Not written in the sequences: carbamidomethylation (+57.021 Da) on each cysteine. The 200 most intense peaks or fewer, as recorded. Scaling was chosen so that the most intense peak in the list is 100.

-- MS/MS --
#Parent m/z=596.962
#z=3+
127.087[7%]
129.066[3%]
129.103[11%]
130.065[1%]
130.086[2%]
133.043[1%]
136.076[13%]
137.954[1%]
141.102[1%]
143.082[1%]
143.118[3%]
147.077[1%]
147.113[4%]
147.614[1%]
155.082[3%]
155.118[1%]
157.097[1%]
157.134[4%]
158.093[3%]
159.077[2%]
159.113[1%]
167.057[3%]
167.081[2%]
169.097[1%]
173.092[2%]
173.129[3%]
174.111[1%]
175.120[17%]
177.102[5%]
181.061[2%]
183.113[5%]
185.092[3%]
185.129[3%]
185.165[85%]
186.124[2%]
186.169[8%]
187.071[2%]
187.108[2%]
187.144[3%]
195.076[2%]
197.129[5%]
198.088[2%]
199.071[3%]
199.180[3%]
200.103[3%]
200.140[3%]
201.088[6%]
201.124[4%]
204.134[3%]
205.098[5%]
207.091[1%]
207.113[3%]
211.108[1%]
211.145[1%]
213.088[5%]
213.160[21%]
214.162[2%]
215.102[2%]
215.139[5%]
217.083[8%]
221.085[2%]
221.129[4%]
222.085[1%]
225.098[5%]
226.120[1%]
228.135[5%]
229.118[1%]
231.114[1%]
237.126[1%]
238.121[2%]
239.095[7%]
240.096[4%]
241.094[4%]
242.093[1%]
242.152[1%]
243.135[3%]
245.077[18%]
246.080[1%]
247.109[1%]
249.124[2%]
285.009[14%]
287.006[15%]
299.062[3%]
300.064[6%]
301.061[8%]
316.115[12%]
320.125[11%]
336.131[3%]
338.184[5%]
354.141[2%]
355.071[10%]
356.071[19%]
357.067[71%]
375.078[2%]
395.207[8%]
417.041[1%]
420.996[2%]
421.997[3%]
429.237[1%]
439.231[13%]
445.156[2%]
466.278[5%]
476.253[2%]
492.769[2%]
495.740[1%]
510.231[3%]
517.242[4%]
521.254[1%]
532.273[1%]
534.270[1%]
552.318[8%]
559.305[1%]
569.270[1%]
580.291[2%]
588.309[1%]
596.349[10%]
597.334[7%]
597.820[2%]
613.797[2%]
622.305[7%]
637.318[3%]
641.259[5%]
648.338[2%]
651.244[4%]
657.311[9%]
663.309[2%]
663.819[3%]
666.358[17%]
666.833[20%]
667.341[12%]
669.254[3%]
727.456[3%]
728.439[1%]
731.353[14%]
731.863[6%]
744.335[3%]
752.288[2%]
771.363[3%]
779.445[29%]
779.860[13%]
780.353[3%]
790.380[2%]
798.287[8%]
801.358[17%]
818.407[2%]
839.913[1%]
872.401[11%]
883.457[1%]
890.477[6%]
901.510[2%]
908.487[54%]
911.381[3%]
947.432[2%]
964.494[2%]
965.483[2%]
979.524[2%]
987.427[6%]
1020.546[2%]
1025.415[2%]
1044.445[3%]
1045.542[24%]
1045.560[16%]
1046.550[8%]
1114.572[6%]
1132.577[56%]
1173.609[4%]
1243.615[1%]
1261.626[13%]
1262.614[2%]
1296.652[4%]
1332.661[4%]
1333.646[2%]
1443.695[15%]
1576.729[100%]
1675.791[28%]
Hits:
- LVDEAESHELNLTYR, probability 0.99
Calculated mass: 1787.8690 Da
Bonds covered: 14 of 14
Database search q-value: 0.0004
Species: Enterobacter cloacae
Residues whose order the peaks leave open: none
Assigned peaks: immonium Y (136.076), y1-17 (158.093), internal EA-28 (173.092), y1 (175.120), a2 (185.165), a2 M+1 (186.169), internal VD-28 (187.108), internal LT-28 (187.144), internal LT-18 (197.129), internal ES-18 (199.071), internal LN-28 (200.140), internal EA (201.088), internal SH-18 (207.091), b2 (213.160), b2 M+1 (214.162), internal VD (215.102), internal LT (215.139), internal ES (217.083), internal SH (225.098), internal LN (228.135), internal EL (243.135), internal DE (245.077), internal DE M+1 (246.080), internal DEA (316.115), internal ESH-18 (336.131), y2 (338.184), internal ESH (354.141), y3 (439.231), internal DEAE (445.156), y4 (552.318), y10-18^2 (622.305), b6 (657.311), y5 (666.358), y11^2 (666.833), y11^2 M+1 (667.341), y12^2 (731.353), y12^2 M+1 (731.863), y6 (779.445), y13-18^2 (779.860), y13-17^2 (780.353), y7-18 (890.477), y7 (908.487), y8 (1045.542), y8 M+1 (1046.550), y9-18 (1114.572), y9 (1132.577), y10-18 (1243.615), y10 (1261.626), y10 M+1 (1262.614), y11 (1332.661), y11 M+1 (1333.646), y12-18 (1443.695), y13 (1576.729), y14 (1675.791)

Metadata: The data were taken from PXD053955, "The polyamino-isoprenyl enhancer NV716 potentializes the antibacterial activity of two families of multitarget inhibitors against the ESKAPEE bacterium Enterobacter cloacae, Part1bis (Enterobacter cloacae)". Source species: Enterobacter cloacae. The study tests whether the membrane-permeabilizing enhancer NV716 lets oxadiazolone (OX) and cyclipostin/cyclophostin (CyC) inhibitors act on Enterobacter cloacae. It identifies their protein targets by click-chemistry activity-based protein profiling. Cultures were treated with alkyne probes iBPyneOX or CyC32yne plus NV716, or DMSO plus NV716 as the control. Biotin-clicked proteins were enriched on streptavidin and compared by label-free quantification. Sample conditions: strain: ATCC 23355; material: cell lysate; extract: streptavidin enrichment of click-labelled proteins. Peptides were generated by digestion with trypsin. The measurements were made on Q Exactive Plus. Fragment peaks have been charge-reduced to 1+ wherever their charge could be determined.